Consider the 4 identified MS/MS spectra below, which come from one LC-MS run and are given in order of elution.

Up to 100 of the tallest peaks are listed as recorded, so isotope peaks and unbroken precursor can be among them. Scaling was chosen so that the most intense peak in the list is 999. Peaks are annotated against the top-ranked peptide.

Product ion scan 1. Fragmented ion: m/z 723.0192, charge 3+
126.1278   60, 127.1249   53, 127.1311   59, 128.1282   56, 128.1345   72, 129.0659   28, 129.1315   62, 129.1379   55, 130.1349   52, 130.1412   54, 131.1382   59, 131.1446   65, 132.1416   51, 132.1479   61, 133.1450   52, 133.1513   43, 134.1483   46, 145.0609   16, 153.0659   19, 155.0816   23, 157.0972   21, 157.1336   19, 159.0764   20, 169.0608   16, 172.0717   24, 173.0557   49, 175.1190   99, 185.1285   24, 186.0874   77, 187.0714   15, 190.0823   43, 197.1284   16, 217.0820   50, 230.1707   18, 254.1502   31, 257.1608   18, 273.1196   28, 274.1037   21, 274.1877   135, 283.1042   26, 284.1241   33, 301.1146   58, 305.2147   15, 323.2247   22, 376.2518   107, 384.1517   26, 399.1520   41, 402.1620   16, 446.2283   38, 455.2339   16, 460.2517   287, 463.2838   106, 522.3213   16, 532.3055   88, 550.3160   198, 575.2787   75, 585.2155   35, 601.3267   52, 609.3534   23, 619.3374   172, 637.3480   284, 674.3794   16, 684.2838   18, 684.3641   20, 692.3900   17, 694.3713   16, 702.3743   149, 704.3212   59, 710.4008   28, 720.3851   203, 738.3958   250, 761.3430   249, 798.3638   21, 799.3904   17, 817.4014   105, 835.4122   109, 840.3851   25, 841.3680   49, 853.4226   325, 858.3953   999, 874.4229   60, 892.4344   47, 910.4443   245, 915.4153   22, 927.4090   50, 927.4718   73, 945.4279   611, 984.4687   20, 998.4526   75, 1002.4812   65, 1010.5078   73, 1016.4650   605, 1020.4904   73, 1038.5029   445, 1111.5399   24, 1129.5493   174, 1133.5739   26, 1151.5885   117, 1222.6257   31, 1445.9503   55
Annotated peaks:
175.12 → y1 +R
274.19 → y2 +V
460.25 → y4 +GE
575.28 → y5 +N[+0.9840]
704.32 → y6 +E
761.34 → y7 +G
858.40 → y8 +P
945.43 → y9 +S
1016.47 → y10 +A
1129.55 → y11 +L
376.25 → b1 +[+304.2071]-A
463.28 → b2 +S
550.32 → b3 +S
637.35 → b4 +S
738.40 → b5 +T
853.42 → b6 +D
910.44 → b7 +G
1038.50 → b8 +Q
1151.59 → b9 +L
1222.63 → b10 +A
257.16 → y2-NH3
840.39 → y8-H2O
841.37 → y8-NH3
927.41 → y9-H2O
998.45 → y10-H2O
1111.54 → y11-H2O
532.31 → b3-H2O
619.34 → b4-H2O
720.39 → b5-H2O
835.41 → b6-H2O
892.43 → b7-H2O
1020.49 → b8-H2O
1133.57 → b9-H2O
522.32 → a3
609.35 → a4
710.40 → a5
1010.51 → a8
145.06 → internal DG-CO
155.08 → internal PG
157.13 → internal LA-CO
159.08 → internal AS
169.06 → internal GE-H2O
173.06 → internal DG
185.13 → internal LA
186.09 → internal GQ
187.07 → internal GE
217.08 → internal TD
274.10 → internal TDG
284.12 → internal PGE
301.11 → internal DGQ
399.15 → internal PGEN[+0.9840]
402.16 → internal TDGQ
585.22 → internal PGEN[+0.9840]GE
305.21 → cleaved tag
126.13 → reporter ion
127.12 → reporter ion
127.13 → reporter ion
128.13 → reporter ion
128.13 → reporter ion
129.13 → reporter ion
129.14 → reporter ion
130.13 → reporter ion
130.14 → reporter ion
131.14 → reporter ion
131.14 → reporter ion
132.14 → reporter ion
132.15 → reporter ion
133.15 → reporter ion
133.15 → reporter ion
134.15 → reporter ion
Ranked matches:
#1 [+304.2071]-ASSSTDGQLASPGEN[+0.9840]GEVR (confidence 99%)

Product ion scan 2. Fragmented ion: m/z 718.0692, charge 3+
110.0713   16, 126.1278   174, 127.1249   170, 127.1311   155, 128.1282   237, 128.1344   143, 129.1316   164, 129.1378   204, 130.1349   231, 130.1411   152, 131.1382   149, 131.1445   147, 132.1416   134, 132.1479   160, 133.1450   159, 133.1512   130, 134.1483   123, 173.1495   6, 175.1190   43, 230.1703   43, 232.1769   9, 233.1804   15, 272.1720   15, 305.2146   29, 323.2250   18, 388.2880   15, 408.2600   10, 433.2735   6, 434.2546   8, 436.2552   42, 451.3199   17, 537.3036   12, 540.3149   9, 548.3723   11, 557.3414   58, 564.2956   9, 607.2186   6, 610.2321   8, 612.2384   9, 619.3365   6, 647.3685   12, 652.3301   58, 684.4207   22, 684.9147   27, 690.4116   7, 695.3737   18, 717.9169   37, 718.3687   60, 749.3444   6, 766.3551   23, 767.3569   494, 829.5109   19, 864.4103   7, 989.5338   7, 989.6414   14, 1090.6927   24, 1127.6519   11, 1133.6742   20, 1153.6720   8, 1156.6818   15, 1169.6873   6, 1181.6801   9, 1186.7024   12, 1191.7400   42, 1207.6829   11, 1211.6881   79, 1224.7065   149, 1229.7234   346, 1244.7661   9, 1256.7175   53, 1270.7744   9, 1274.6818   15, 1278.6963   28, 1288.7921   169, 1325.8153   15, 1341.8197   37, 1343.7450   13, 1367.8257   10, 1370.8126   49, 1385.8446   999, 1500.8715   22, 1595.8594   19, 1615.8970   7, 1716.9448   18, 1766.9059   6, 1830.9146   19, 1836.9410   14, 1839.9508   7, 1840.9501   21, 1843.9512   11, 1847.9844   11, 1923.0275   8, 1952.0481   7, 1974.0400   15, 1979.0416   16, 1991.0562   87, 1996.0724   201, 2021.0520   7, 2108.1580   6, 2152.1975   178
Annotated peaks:
175.12 → y1 +R
557.34 → y5
989.64 → y6 +K[+304.2071]
1090.69 → y7 +T
1191.74 → y8 +T
1288.79 → y9 +P
1385.84 → y10 +P
1500.87 → y11 +D
1615.90 → y12 +D
1716.94 → y13 +T
436.26 → b1 +[+304.2071]-M
537.30 → b2 +T
652.33 → b3 +D
767.36 → b4 +D
864.41 → b5 +P
1595.86 → b9
540.31 → y5-NH3
1270.77 → y9-H2O
1367.83 → y10-H2O
684.42 → y10-H2O^2
684.91 → y10-NH3^2
749.34 → b4-H2O
408.26 → a1
2152.20 → p
829.51 → internal PPTTK[+304.2071]
305.21 → cleaved tag
126.13 → reporter ion
127.12 → reporter ion
127.13 → reporter ion
128.13 → reporter ion
128.13 → reporter ion
129.13 → reporter ion
129.14 → reporter ion
130.13 → reporter ion
130.14 → reporter ion
131.14 → reporter ion
131.14 → reporter ion
132.14 → reporter ion
132.15 → reporter ion
133.15 → reporter ion
133.15 → reporter ion
134.15 → reporter ion
Ranked matches:
#1 [+304.2071]-MTDDPPTTK[+304.2071]PLTAR (confidence 99%)

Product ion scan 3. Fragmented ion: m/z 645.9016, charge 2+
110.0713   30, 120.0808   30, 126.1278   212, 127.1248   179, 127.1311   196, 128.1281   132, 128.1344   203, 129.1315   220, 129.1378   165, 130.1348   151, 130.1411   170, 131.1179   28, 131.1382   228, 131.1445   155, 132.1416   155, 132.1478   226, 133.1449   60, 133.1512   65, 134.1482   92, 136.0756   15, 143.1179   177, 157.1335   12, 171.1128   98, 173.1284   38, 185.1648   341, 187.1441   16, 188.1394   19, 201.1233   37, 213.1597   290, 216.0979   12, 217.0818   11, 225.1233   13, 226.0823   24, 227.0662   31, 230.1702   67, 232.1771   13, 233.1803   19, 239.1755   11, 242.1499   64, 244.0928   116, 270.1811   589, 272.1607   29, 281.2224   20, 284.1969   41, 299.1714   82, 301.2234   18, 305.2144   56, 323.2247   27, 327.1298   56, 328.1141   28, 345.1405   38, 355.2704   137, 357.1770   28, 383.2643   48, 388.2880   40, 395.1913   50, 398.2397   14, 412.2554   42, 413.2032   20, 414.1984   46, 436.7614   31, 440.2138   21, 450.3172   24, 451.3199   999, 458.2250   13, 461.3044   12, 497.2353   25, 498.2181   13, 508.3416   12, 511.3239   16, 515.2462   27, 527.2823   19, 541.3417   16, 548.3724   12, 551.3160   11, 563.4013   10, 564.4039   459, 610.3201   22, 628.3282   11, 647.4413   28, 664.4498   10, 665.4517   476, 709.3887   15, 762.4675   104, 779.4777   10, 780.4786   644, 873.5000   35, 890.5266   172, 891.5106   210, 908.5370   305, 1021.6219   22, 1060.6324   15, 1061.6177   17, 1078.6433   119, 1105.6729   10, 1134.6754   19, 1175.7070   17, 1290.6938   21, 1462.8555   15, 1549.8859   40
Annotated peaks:
451.32 → y1 +K[+304.2071]
564.40 → y2 +I
665.45 → y3 +T
780.48 → y4 +D
908.54 → y5 +Q
1021.62 → y6 +L
1078.64 → y7 +G
213.16 → b2 +VL
270.18 → b3 +G
383.26 → b4 +L
511.32 → b5 +Q
647.44 → y3-H2O
762.47 → y4-H2O
890.53 → y5-H2O
891.51 → y5-NH3
1060.63 → y7-H2O
1061.62 → y7-NH3
709.39 → b7-H2O
185.16 → a2
355.27 → a4
143.12 → internal LG-CO
171.11 → internal LG
216.10 → internal QD-CO
217.08 → internal DT
242.15 → internal LQ
244.09 → internal QD
284.20 → internal LGL
299.17 → internal GLQ
327.13 → internal QDT-H2O
345.14 → internal QDT
357.18 → internal LQD
412.26 → internal LGLQ
414.20 → internal GLQD
458.23 → internal LQDT
305.21 → cleaved tag
126.13 → reporter ion
127.12 → reporter ion
127.13 → reporter ion
128.13 → reporter ion
128.13 → reporter ion
129.13 → reporter ion
129.14 → reporter ion
130.13 → reporter ion
130.14 → reporter ion
131.14 → reporter ion
131.14 → reporter ion
132.14 → reporter ion
132.15 → reporter ion
133.14 → reporter ion
133.15 → reporter ion
134.15 → reporter ion
Ranked matches:
#1 VLGLQDTIK[+304.2071] (confidence 99%)

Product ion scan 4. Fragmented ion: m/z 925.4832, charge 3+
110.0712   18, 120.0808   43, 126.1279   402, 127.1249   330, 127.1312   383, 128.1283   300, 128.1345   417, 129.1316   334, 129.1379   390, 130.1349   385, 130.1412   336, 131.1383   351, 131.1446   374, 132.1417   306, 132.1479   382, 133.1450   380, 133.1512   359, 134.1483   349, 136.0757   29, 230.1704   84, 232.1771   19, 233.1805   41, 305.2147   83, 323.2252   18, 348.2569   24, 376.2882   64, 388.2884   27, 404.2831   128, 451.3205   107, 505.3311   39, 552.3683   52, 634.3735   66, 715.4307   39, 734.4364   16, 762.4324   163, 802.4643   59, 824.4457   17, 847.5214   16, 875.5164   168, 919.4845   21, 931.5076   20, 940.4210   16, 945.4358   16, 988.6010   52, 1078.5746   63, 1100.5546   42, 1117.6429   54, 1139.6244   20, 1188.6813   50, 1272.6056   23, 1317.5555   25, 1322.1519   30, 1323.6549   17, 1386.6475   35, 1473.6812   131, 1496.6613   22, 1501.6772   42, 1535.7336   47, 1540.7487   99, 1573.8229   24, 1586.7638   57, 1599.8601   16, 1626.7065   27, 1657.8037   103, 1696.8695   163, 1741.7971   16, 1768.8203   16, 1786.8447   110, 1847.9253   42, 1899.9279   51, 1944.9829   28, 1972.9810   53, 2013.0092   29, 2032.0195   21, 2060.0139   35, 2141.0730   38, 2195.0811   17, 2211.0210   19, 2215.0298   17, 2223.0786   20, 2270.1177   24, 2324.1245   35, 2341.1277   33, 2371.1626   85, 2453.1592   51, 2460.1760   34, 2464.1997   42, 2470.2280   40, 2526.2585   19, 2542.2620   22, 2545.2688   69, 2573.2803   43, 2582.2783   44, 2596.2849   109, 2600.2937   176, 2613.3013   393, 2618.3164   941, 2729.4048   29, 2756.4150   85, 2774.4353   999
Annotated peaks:
451.32 → y1 +K[+304.2071]
552.37 → y2 +T
715.43 → y3 +Y
802.46 → y4 +S
931.51 → y5 +E
1078.57 → y6 +F
1272.61 → y8 +GD[+21.9819]
1386.65 → y9 +N
1473.68 → y10 +S
1586.76 → y11 +I
1657.80 → y12 +A
1786.84 → y13 +E
1899.93 → y14 +I
2013.01 → y15 +L
2141.07 → y16 +Q
2270.12 → y17 +E
2371.16 → y18 +T
404.28 → b1 +[+304.2071]-V
505.33 → b2 +T
634.37 → b3 +E
762.43 → b4 +Q
875.52 → b5 +L
988.60 → b6 +I
1117.64 → b7 +E
1188.68 → b8 +A
1696.87 → b13
1972.98 → b15 +FE
2060.01 → b16 +S
2223.08 → b17 +Y
2324.12 → b18 +T
1768.82 → y13-H2O
376.29 → a1
734.44 → a4
847.52 → a5
1944.98 → a15
2032.02 → a16
2195.08 → a17
919.48 → p-H2O^3
2774.44 → p
120.08 → immonium F
136.08 → immonium Y
305.21 → cleaved tag
126.13 → reporter ion
127.12 → reporter ion
127.13 → reporter ion
128.13 → reporter ion
128.13 → reporter ion
129.13 → reporter ion
129.14 → reporter ion
130.13 → reporter ion
130.14 → reporter ion
131.14 → reporter ion
131.14 → reporter ion
132.14 → reporter ion
132.15 → reporter ion
133.15 → reporter ion
133.15 → reporter ion
134.15 → reporter ion
Ranked matches:
#1 [+304.2071]-VTEQLIEAISNGDFESYTK[+304.2071] plus a sodium ion in place of a proton (+21.982 Da), site not determined (confidence 90%)

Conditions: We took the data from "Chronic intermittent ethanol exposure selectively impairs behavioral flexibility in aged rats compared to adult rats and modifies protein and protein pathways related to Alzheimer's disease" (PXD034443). The sample was taken from Rattus norvegicus. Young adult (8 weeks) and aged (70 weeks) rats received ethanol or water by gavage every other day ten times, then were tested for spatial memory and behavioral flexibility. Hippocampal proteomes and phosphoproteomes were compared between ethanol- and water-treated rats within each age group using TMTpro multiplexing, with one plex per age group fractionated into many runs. Recorded for this sample: material: hippocampus; time: young adult (8 weeks old at start); tmt mix: ethanol gavage and water gavage rats; fraction: 3. Protease used: trypsin. Instrument: Q Exactive HF.